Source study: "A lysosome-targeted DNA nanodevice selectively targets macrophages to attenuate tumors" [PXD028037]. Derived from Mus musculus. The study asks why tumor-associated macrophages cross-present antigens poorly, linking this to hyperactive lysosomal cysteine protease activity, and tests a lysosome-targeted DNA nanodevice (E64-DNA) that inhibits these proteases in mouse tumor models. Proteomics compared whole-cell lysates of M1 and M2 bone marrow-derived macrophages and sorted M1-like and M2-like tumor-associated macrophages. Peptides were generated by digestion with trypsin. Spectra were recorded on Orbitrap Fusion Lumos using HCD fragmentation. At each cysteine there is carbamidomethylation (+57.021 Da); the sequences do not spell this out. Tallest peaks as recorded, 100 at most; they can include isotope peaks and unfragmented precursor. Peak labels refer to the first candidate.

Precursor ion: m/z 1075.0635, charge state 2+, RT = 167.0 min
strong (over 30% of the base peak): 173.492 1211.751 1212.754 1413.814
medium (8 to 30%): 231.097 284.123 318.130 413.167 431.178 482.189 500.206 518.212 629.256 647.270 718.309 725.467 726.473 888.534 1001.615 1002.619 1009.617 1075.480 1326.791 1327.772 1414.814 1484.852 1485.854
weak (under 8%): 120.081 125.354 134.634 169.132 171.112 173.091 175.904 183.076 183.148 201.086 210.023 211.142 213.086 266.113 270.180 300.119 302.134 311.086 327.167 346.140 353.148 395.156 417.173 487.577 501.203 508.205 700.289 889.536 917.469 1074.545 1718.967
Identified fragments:
ion	m/z
y7	725.467
y8	888.534
y9	1001.615
y11	1211.751
y12	1326.791
y13	1413.814
y14	1484.852
y16	1718.967
b2	201.086
b3	302.134
b4	431.178
b5	518.212
b2-H2O	183.076
b3-H2O	284.123
b4-H2O	413.167
b5-H2O	500.206
b6-H2O	647.270
b7-H2O	718.309
a2	173.091
VA internal	171.112
DP internal	213.086
TE internal	231.097
VAV internal	270.180
SDP internal	300.119
TES internal	318.130
imm F	120.081
y7 M+1	726.473
y8 M+1	889.536
y9 M+1	1002.619
y11 M+1	1212.754
y13 M+1	1414.814
y14 M+1	1485.854
Putative peptide: EATESFASDPILYRPVAVAL [99%]
Modified residues: none; Formula: C98H153N23O31; Calculated monoisotopic mass: 2148.1103 Da; Precursor mass error: +1.0 ppm; Share of listed intensity explained: 67%; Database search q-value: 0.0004; Protein match: Pyruvate kinase PKM (Pkm, P52480); Position in protein: 93-112; Precursor neutral mass: 2148.112 Da; Peptide ends: one end was not made by the enzyme